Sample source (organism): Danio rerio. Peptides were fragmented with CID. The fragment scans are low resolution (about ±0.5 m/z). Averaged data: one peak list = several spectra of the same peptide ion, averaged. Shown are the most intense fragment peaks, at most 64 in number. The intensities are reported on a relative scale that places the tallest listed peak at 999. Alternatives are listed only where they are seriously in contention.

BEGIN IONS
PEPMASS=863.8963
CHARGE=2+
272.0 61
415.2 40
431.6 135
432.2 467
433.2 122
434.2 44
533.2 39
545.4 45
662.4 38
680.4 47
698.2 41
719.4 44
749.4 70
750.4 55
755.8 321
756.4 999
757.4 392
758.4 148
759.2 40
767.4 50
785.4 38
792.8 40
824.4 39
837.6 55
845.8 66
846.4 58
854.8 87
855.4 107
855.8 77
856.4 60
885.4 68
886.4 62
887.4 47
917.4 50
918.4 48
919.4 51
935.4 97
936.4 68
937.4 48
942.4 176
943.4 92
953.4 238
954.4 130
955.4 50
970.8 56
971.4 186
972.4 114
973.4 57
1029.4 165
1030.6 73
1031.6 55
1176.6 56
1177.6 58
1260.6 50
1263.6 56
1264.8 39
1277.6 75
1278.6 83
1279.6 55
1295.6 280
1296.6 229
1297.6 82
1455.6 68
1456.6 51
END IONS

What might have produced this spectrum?
AASFSSFSGEPNIC(+57.02)PR
Posterior probability: 99%
Competing matches: none in contention

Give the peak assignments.
415.2 → y3-NH3
432.2 → y3
433.2 → y3 M+1
533.2 → b6-H2O
545.4 → y4
680.4 → b7-H2O
698.2 → b7
749.4 → y13²⁺
756.4 → y6
757.4 → y6 M+1
767.4 → b8-H2O
785.4 → b8
824.4 → b9-H2O
854.8 → p-H2O²⁺
885.4 → y7
942.4 → y8
943.4 → y8 M+1
953.4 → b10-H2O
954.4 → b10-H2O M+1
971.4 → b10
972.4 → b10 M+1
1029.4 → y9
1030.6 → y9 M+1
1176.6 → y10
1263.6 → y11
1277.6 → b13-H2O
1278.6 → b13-NH3
1279.6 → b13-NH3 M+1
1295.6 → b13
1296.6 → b13 M+1
1455.6 → b14
1456.6 → b14 M+1

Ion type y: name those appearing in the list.
y3, y4, y6, y7, y8, y9, y10, y11 and y13.

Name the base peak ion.
You are looking at y6 at m/z 756.4, which corresponds to the last 6 residues (PNICPR), charge 1+.